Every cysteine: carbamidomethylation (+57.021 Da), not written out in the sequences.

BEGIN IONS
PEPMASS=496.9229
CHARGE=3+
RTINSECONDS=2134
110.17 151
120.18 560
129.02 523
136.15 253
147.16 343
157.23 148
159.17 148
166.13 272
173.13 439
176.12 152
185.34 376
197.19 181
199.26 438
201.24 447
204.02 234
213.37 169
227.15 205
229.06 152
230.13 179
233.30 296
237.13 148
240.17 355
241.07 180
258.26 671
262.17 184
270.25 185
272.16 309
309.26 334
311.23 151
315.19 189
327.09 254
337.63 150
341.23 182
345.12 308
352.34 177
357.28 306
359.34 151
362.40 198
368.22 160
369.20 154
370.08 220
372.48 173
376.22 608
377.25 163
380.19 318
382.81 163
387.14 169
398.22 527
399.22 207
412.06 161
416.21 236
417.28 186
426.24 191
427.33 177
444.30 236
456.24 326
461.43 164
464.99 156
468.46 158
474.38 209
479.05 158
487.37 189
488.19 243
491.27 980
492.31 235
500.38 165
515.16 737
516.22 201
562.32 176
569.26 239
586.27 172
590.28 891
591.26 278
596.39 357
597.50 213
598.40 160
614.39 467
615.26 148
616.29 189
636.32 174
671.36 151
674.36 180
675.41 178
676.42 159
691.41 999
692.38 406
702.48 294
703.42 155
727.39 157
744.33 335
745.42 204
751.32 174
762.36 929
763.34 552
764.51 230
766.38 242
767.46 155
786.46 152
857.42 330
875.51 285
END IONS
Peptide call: EQSAVVLATVDNDK (prob. 99%)
Mods: none; Calculated monoisotopic mass: 1487.7468 Da; Error: +0.1 ppm; Share of listed intensity explained: 41%; Backbone bonds with an ion: 12 of 13; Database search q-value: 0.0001; Source protein: Regucalcin (RGN, Q15493); Taxon: Homo sapiens; Precursor neutral mass: 1487.747 Da
Fragment ions: 147.16 y(1) +K, 262.17 y(2) +D, 376.22 y(3) +N, 491.27 y(4) +D, 590.28 y(5) +V, 691.41 y(6) +T, 762.36 y(7) +A, 875.51 y(8) +L, 616.29 y(12)^2, 345.12 b(3) +EQS, 416.21 b(4) +A, 515.16 b(5) +V, 727.39 b(7) +VL, 674.36 y(6)-NH3, 240.17 b(2)-H2O, 398.22 b(4)-H2O, 596.39 b(6)-H2O, 230.13 a(2), 258.26 b(2) or b(5)^2, 614.39 b(6) or b(12)^2, 377.25 y(3)+i, 492.31 y(4)+i, 516.22 b(5)+i, 591.26 y(5)+i, 692.38 y(6)+i, 763.34 y(7)+i

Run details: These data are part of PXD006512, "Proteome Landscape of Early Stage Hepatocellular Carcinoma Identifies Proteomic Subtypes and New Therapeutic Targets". Material from Homo sapiens was analysed. The protease here was trypsin. Peptides were fragmented with HCD and the spectra were recorded on Orbitrap Fusion. Fragment masses are of low resolution, good to about 0.5 m/z.